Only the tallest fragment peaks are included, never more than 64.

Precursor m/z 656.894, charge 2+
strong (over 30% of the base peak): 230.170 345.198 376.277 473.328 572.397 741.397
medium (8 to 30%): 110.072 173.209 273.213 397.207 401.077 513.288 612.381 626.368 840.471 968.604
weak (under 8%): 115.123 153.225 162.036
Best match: [TMT6plex]-DPALDVPK[TMT6plex]
ID confidence: probable, 90%
Could also be: none
Calculated mass: 1311.7804 Da
Share of listed intensity explained: 82%
Backbone bonds with an ion: 6 of 7
Protein match: Inhibitor of nuclear factor kappa-B kinase subunit epsilon (IKBKE, Q14164)
Species: Homo sapiens
Neutral mass: 1311.773 Da
Order not fixed by the main ion series: P2-A3
Ions assigned: 473.328 = y2; 230.170 = cleaved tag; 345.198 = b1; 741.397 = b5; 376.277 = y1; 572.397 = y3; 840.471 = b6; 968.604 = y7; 397.207 = internal PALD; 626.368 = b4; 513.288 = b3

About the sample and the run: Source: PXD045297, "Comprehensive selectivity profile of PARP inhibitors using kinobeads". Derived from Homo sapiens. Sample conditions: material: lysate mix of HEK293, K-562, HepG2 cells and placenta; method: kinobeads pull-down, TMT labelled. Proteolytic enzyme: trypsin.